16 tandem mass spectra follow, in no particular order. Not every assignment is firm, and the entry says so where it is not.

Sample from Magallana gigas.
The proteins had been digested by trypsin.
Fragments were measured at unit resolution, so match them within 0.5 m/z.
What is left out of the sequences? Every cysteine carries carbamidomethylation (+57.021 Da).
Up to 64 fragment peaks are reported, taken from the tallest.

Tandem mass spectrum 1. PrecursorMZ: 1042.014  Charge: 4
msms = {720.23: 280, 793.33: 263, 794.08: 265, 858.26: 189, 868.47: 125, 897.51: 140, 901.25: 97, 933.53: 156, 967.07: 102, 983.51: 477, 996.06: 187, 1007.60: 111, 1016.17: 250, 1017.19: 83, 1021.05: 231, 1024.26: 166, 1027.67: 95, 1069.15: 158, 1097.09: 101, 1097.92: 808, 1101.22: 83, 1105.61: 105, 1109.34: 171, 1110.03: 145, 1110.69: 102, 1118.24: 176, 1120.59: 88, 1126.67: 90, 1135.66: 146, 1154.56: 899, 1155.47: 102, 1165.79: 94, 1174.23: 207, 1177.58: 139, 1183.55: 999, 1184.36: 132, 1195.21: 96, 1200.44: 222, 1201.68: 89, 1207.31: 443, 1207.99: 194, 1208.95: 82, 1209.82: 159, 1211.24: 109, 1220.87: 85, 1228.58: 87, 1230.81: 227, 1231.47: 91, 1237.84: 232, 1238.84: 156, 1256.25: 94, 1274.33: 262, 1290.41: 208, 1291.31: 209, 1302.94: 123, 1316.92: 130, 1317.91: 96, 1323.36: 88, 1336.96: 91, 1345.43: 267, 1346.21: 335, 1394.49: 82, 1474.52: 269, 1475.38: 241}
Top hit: no peptide assigned

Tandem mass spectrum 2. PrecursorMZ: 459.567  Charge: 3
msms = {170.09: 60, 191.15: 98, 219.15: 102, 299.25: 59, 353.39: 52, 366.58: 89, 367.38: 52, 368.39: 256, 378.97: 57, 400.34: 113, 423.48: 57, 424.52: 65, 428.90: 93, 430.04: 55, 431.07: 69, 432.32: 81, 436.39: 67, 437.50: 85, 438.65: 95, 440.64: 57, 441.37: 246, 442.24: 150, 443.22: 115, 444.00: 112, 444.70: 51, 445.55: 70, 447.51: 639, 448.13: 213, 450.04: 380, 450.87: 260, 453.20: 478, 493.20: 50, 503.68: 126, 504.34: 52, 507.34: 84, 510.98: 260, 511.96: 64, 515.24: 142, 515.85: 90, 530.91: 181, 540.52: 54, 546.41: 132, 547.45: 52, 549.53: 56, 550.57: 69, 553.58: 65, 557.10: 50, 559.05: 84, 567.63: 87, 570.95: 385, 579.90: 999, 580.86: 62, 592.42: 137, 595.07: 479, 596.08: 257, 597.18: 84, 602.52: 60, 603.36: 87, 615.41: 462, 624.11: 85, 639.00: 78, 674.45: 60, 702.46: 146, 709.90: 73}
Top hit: WKEAETEWVAK (0.30)
Identified fragments:
b(7)-H2O^2 428.90
b(4) 515.24
b(8)^2 530.91

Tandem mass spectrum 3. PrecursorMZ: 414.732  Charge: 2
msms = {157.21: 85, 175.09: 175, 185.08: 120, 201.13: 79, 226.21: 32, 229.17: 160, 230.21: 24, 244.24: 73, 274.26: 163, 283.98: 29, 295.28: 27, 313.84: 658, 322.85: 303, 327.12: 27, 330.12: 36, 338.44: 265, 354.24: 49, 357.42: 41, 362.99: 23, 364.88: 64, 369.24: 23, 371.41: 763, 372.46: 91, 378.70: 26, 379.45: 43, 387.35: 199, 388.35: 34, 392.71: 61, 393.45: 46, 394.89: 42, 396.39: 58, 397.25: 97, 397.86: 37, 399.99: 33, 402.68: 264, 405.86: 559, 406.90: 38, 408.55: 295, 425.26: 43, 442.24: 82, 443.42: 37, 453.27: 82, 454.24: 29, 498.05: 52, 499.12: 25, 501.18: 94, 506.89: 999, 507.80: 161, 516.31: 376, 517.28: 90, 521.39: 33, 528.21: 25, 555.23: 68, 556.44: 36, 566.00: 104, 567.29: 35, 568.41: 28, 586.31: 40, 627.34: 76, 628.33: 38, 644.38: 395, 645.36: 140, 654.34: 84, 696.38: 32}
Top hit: SPQELVR (0.95)
Modified residues: none; Molecular formula: C35H61N11O12; Calculated monoisotopic mass: 827.4501 Da; Matched intensity: 54%
Identified fragments:
y(1)-H2O or a(2) 157.21
y(1) 175.09
b(2) 185.08
y(2) 274.26
y(5)-H2O^2 313.84
y(5)^2 322.85
y(3)-H2O 369.24
y(6)^2 371.41
y(3) 387.35
y(3) iso1 388.35
precursor-H2O^2 405.86
b(4)-NH3 425.26
b(4) 442.24
y(4) 516.31
y(4) iso1 517.28
b(5) 555.23
y(5)-NH3 627.34
y(5)-NH3 iso1 628.33
y(5) 644.38
y(5) iso1 645.36
b(6) 654.34

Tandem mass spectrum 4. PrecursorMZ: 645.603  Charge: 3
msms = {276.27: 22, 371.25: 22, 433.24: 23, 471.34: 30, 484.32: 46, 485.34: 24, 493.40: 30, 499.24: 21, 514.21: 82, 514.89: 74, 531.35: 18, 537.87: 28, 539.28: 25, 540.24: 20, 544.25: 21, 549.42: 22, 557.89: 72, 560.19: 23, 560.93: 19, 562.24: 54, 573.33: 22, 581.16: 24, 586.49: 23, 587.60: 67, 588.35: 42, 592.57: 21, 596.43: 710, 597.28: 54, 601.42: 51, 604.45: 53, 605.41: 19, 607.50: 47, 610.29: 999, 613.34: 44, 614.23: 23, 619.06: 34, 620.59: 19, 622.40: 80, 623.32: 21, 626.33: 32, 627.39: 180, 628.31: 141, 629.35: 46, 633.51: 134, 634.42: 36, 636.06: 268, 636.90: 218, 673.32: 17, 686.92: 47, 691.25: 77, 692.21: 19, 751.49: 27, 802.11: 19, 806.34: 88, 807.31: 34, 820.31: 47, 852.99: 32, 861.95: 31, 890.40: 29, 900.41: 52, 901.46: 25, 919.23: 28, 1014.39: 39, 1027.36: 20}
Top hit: no confident match

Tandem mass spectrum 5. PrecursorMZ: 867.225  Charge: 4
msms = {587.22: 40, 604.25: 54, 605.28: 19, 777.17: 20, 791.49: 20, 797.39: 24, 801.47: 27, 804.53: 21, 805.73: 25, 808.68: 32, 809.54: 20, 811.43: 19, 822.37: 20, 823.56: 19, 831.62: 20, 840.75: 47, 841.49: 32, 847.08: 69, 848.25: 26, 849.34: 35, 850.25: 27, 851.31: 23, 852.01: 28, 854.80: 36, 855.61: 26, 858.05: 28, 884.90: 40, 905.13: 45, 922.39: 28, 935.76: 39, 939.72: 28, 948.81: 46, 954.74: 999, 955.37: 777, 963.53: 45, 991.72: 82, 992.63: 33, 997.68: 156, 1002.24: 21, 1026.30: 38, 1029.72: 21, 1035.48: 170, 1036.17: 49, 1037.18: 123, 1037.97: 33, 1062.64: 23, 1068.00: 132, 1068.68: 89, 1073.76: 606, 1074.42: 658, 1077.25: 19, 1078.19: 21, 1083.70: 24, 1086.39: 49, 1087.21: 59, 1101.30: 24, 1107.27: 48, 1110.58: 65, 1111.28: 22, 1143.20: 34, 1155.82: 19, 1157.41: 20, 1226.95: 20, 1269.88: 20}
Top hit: unassigned

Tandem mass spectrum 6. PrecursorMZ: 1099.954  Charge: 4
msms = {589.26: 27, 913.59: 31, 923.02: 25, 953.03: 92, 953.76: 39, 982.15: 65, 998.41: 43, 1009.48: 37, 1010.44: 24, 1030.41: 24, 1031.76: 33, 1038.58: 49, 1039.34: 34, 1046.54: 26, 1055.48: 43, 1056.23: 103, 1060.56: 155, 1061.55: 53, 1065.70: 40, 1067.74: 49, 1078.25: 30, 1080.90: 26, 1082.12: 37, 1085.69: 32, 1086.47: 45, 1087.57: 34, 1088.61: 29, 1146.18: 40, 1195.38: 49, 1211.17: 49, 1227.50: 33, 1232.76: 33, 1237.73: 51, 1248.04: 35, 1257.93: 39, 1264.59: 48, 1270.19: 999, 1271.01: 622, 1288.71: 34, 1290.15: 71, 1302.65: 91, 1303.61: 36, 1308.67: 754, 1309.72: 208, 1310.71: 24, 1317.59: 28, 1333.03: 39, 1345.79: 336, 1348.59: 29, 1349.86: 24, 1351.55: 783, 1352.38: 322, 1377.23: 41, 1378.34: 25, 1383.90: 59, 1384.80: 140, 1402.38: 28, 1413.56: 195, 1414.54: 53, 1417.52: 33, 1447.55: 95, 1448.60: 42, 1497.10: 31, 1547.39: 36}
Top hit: none found

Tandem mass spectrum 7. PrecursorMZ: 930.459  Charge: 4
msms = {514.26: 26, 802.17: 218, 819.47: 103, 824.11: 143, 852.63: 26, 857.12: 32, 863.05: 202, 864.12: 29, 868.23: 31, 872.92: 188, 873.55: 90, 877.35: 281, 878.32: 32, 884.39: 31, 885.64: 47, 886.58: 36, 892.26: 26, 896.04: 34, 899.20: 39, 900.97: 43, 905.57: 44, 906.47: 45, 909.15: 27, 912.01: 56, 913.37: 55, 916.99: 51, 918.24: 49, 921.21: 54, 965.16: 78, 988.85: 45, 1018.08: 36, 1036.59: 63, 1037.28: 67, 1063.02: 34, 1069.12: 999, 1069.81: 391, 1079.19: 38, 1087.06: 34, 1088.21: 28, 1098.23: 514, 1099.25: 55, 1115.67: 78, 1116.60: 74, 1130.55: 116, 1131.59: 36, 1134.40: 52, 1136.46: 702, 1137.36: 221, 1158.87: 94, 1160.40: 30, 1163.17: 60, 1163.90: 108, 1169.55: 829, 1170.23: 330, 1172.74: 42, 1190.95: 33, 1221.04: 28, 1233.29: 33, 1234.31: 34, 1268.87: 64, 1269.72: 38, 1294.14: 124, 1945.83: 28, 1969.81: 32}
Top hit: unassigned

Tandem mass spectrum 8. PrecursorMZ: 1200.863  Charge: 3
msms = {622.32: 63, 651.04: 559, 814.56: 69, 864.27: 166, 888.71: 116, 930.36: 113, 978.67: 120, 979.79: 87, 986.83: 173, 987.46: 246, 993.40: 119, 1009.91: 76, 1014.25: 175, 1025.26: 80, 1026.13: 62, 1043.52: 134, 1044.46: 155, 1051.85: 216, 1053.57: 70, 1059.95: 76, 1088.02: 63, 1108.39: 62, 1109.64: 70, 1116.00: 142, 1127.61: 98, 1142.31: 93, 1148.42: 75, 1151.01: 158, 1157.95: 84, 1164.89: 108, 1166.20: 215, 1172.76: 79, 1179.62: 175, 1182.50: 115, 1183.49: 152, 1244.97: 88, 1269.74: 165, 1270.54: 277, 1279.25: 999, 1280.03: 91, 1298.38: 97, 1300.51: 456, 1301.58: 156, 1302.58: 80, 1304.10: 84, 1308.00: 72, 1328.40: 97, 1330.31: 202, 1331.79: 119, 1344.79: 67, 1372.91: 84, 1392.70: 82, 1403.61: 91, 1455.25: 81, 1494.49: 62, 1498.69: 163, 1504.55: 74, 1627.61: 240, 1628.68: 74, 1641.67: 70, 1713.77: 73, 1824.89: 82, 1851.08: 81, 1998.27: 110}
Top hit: none found

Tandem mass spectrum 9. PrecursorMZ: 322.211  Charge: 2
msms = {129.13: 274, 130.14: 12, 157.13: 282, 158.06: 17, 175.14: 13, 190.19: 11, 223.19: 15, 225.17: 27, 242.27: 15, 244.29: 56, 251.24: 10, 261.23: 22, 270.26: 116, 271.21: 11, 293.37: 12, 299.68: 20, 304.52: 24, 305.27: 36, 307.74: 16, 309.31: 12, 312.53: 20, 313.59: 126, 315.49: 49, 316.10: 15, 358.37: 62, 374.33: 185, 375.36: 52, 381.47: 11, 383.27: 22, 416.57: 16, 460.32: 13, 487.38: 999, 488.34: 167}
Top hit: GVLIGGK (0.70)
Identified fragments:
a(2) or y(1)-H2O 129.13
b(2) 157.13
y(3) 261.23
b(3) 270.26
precursor-H2O^2 313.59
y(4) 374.33
y(4) iso1 375.36
b(4) 383.27
y(5) 487.38
y(5) iso1 488.34

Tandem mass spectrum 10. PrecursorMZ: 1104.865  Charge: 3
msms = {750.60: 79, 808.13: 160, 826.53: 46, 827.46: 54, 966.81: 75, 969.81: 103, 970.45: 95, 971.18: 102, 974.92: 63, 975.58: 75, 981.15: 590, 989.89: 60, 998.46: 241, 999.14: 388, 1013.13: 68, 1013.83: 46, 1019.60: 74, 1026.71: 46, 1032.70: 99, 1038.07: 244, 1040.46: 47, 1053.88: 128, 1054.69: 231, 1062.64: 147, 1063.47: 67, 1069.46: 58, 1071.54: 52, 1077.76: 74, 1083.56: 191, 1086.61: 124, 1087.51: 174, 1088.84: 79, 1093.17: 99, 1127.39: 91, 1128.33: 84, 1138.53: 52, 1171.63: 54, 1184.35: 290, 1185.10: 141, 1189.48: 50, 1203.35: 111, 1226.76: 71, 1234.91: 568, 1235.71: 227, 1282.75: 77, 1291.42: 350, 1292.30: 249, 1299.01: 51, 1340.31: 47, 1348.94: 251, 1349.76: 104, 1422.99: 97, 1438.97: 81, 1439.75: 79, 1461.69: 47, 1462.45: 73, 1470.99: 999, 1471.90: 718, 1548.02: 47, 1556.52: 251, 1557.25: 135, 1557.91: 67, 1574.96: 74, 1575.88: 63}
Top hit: none found

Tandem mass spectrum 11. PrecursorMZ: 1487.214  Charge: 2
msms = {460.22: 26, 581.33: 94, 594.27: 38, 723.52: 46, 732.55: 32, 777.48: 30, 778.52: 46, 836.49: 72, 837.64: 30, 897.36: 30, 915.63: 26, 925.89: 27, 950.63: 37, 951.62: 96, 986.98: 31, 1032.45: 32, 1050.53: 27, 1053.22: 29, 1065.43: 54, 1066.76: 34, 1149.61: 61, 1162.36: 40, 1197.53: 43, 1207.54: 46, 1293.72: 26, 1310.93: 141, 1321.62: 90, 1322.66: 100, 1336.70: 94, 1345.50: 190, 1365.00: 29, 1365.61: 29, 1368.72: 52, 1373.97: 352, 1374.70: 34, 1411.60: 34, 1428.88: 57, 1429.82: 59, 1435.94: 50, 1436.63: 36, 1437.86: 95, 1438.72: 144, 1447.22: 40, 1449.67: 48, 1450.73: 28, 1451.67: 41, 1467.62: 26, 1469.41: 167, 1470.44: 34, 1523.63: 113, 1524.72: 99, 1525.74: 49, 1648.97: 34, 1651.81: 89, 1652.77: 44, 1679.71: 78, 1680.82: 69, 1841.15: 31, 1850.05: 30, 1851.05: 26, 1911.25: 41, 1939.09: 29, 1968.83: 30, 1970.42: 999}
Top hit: none found

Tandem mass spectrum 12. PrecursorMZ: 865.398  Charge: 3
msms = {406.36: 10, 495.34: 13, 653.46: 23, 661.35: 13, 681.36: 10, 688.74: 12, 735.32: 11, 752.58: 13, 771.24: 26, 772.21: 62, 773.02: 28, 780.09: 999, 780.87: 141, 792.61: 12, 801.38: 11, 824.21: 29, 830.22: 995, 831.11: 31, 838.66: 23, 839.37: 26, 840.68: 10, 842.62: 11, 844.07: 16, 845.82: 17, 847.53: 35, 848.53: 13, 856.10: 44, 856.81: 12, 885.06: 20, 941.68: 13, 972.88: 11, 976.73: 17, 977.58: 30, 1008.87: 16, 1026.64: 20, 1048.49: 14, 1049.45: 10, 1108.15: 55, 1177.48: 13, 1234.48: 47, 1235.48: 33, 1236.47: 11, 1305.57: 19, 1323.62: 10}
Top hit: unidentified

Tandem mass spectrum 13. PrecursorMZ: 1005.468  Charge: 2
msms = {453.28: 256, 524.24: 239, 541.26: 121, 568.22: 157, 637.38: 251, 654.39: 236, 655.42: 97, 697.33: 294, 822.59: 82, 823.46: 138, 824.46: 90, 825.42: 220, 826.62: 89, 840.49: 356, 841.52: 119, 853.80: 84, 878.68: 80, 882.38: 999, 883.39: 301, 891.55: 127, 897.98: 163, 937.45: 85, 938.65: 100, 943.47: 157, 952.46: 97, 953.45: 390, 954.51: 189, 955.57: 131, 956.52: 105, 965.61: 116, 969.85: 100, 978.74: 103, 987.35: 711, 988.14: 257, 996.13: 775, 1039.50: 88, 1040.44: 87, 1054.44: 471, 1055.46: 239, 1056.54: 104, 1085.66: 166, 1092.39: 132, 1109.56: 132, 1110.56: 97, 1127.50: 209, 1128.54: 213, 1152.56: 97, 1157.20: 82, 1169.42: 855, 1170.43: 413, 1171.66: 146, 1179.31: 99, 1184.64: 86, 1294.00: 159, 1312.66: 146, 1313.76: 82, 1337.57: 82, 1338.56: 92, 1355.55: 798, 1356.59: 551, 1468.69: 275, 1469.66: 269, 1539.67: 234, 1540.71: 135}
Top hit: no reliable match

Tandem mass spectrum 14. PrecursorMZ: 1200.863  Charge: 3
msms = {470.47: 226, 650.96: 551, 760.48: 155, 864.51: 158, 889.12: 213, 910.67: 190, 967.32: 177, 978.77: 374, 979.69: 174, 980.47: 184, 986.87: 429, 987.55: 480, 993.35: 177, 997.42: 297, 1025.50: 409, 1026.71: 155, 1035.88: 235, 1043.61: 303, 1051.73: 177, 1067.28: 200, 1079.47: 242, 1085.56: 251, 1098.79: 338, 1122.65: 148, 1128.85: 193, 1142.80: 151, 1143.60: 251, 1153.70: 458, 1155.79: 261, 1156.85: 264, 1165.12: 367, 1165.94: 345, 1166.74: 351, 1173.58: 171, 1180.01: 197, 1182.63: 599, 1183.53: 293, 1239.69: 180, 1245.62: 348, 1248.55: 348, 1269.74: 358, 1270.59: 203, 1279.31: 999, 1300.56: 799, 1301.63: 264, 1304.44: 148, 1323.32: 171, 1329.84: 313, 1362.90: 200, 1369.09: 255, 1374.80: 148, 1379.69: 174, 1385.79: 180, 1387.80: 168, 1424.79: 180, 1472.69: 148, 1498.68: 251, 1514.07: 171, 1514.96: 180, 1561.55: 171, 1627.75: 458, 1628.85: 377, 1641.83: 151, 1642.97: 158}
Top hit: not identified

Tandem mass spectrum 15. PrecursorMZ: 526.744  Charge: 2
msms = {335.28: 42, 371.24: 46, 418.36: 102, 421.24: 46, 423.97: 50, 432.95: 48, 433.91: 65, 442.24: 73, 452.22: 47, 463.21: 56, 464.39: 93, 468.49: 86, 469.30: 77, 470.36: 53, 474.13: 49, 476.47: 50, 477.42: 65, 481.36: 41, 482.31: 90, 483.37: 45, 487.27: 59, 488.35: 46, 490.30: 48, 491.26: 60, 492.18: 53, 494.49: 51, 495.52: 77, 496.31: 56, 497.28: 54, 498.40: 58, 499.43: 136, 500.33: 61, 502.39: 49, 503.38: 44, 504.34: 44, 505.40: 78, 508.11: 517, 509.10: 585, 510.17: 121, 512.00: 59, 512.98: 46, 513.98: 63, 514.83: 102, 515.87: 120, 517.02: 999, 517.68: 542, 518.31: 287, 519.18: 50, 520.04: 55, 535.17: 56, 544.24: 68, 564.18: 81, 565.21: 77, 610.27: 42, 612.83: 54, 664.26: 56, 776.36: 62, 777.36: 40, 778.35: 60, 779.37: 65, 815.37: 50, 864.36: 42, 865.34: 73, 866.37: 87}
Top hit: unassigned

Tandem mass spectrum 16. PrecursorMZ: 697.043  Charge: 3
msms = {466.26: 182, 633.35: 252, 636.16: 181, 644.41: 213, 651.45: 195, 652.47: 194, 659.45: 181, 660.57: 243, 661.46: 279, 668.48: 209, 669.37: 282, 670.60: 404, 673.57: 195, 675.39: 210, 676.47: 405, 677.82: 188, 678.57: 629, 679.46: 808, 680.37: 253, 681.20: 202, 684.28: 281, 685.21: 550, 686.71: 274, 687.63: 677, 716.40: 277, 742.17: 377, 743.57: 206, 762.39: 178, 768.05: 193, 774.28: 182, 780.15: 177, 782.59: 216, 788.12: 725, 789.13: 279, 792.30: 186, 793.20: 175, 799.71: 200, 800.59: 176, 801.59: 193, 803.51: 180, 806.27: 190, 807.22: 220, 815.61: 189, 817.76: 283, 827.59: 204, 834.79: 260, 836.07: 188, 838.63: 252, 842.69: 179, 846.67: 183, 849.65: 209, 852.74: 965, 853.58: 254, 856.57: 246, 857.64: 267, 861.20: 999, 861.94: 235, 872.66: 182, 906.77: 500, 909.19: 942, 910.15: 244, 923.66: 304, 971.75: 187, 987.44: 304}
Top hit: unknown